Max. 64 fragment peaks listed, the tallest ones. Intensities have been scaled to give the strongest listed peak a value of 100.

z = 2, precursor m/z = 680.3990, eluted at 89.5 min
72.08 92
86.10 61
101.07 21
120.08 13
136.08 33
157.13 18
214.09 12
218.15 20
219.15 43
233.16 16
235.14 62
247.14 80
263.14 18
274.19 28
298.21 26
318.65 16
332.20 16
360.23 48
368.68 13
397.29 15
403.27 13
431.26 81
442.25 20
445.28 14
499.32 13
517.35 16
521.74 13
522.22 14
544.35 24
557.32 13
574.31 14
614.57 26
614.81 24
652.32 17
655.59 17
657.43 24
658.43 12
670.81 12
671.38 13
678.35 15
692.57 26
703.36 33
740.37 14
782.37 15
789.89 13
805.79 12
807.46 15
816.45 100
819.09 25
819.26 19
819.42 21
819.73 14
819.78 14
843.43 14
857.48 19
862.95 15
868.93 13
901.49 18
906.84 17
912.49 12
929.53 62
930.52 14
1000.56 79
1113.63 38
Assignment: VFLAIIEDLQAK
Confidence: almost certain, 99%
Mass error: +1.8 ppm
Share of listed intensity explained: 54%
Bond coverage: 8 of 11
From protein: Pectin acetylesterase (L484_021346, W9SIN9)
Neutral mass: 1358.783 Da
Peak labels: 72.08 = imm(V), 86.10 = imm(L/I), 120.08 = imm(F), 218.15 = y2, 219.15 = a2, 247.14 = b2, 298.21 = int LAI, 360.23 = b3, 403.27 = a4, 431.26 = b4, 544.35 = b5, 557.32 = y10^2, 574.31 = y5, 657.43 = b6, 671.38 = prec-H2O^2, 703.36 = y6, 816.45 = y7, 901.49 = b8, 912.49 = y8-NH3, 929.53 = y8, 1000.56 = y9, 1113.63 = y10

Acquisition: In terms of species, the sample is from Morus alba. The sample: material: suspension culture cells; extract: total protein, phenol extraction, tryptic digest; time: 72 h. Enzyme used for proteolysis: trypsin. Spectra from 6550 iFunnel Q-TOF LC/MS, fragmentation method CID.